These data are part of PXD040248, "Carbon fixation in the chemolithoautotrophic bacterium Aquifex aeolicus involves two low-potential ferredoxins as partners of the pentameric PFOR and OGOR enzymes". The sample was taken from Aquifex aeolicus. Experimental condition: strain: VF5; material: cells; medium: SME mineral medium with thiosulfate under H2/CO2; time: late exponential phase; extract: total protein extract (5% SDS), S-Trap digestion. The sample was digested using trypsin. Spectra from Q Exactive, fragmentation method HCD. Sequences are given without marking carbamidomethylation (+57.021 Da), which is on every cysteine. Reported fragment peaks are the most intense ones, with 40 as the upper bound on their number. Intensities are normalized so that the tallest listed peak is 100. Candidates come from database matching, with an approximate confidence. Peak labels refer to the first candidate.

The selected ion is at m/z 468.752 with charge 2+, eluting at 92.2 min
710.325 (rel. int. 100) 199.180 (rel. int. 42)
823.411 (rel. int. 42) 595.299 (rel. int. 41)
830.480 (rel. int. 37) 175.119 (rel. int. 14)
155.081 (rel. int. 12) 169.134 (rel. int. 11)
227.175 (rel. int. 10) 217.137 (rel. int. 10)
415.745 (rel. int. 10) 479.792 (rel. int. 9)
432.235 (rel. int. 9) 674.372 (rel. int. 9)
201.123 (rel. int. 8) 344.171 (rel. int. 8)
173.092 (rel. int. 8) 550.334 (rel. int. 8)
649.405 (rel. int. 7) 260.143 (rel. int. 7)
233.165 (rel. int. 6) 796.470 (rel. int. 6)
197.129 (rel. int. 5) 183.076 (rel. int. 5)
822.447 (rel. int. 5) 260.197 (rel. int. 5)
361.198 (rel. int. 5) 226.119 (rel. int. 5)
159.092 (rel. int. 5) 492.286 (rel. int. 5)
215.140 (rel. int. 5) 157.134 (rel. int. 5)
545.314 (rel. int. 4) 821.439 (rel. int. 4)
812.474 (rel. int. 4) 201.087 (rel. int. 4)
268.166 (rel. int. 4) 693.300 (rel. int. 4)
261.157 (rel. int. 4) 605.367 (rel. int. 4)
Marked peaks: 175.12 y1 +R, 361.20 y2 +W, 432.24 y3 +A, 595.30 y4 +Y, 710.33 y5 +D, 823.41 y6 +L, 227.18 b2 +IL, 344.17 y2-NH3, 693.30 y5-NH3, 199.18 a2, 159.09 immonium W
Top candidate: ILDYAWR - near certain, 99%
Modifications: none | Elemental formula: C45H65N11O11 | Monoisotopic mass: 935.4865 Da | Explained intensity: 57% | Bonds covered: 6 of 6 | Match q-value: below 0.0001 | Source protein: Endoribonuclease YicC-like N-terminal domain-containing protein (aq_770, O66969) | Location: 104-110 | Organism: Aquifex aeolicus | Measured neutral mass: 935.489 Da